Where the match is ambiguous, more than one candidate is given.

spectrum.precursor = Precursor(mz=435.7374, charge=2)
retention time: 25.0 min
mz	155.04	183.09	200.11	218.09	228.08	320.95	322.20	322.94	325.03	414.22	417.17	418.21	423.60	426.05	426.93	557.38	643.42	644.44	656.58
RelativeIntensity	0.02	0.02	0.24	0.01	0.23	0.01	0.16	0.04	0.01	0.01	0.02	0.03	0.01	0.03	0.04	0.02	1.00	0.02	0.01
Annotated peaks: 417.17 y3 +EIR, 643.42 y5 +PE, 322.20 y5++, 228.08 b2 +NI, 200.11 a2, 426.05 a4, 426.93 parent-H2O++, 644.44 y5 isotope
Best hit: NIPEEIR (prob. 0.95)
Theoretical neutral mass: 869.4607 Da
Precursor error: -0.5 ppm
Bonds covered: 2 of 6
Measured neutral mass: 869.460 Da
Residues whose order the peaks leave open: N1-I2, P3-E4, E5-R7

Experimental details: The sample: run type: fraction series; organism: Methanosaeta and Candidatus Velamenicoccus archaeovorus (enrichment culture); material: cells; medium: methanogenic medium with limonene as carbon source; extract: 10 000 S pellet (10kS cells); fraction: gel slice 01. The enzyme used for digestion was trypsin. Instrument: LTQ Orbitrap Velos; fragmentation: CID. Low-resolution MS/MS; allow 0.5 m/z on fragment masses.